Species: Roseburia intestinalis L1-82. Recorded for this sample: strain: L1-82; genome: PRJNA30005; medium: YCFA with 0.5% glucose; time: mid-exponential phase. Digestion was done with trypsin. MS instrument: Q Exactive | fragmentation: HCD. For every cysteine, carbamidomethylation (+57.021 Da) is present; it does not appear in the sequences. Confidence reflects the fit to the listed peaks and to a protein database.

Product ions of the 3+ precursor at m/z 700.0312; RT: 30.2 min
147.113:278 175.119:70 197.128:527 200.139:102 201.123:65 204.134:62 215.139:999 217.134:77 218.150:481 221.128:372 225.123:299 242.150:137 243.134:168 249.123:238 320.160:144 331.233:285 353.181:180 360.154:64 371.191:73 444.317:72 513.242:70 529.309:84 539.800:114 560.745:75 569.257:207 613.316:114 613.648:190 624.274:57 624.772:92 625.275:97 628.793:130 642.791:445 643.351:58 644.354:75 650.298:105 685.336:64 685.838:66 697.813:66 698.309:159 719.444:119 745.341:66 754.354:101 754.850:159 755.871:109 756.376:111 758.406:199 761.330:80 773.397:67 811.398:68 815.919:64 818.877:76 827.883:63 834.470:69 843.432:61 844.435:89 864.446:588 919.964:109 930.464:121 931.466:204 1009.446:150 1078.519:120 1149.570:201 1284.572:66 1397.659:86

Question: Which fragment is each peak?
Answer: y1 (147.113), y2 (218.150), y3 (331.233), y4 (444.317), y6 (719.444), y7 (834.470), y9^2 (539.800), y13^2 (758.406), y14^2 (815.919), y15^2 (864.446), b2 (243.134), b3 (371.191), b13^2 (754.354), b14^2 (827.883), y2-18 (200.139), y2-17 (201.123), y16-17^2 (919.964), b2-18 (225.123), b3-18 (353.181), b13-18^2 (745.341), b14-18^2 (818.877), a2 (215.139), internal IQ (242.150), internal PFD (360.154), internal PDGSR (513.242), internal PDGSRH (650.298), b13^2+i (754.850)

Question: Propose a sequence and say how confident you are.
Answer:
#1 EIQPDGSRHPFDQFIIAK - 99%
Probably co-isolated: TFAFSAENPTGVR (2+, m/z 698.85): y1 (175.119), b2 (249.123), b3 (320.160), y5 (529.309), y6 (643.351), y8 (843.432), y9 (930.464)